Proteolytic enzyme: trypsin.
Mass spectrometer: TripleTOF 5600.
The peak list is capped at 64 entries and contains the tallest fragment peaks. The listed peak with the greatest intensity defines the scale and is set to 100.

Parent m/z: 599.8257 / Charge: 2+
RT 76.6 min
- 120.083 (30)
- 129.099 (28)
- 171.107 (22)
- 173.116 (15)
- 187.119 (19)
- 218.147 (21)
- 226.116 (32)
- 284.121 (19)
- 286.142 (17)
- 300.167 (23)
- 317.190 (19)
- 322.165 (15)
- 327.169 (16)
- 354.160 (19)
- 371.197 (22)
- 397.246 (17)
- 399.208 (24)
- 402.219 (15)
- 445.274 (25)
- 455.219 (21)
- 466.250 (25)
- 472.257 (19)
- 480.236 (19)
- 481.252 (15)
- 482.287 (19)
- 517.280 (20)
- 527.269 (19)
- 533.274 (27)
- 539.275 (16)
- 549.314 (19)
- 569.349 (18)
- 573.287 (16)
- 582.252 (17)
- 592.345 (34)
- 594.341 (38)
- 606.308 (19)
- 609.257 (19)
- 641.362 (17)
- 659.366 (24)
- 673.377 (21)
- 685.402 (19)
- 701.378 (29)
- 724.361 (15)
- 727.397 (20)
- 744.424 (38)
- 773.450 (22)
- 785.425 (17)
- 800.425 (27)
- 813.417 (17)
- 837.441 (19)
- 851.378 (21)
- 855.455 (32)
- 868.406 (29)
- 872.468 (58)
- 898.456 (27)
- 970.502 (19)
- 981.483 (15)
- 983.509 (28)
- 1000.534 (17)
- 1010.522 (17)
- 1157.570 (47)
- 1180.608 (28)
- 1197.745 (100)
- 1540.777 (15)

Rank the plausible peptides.
TPQQALDNLAK, 99%

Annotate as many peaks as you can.
a2 171.107
y2 218.147
b3 327.169
y4 445.274
b4 455.219
y6 673.377
y7-NH3 727.397
y7 744.424
b8-NH3 851.378
y8-NH3 855.455
b8 868.406
y8 872.468
b9 981.483
y9-NH3 983.509
y9 1000.534

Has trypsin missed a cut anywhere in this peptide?
No missed cleavages.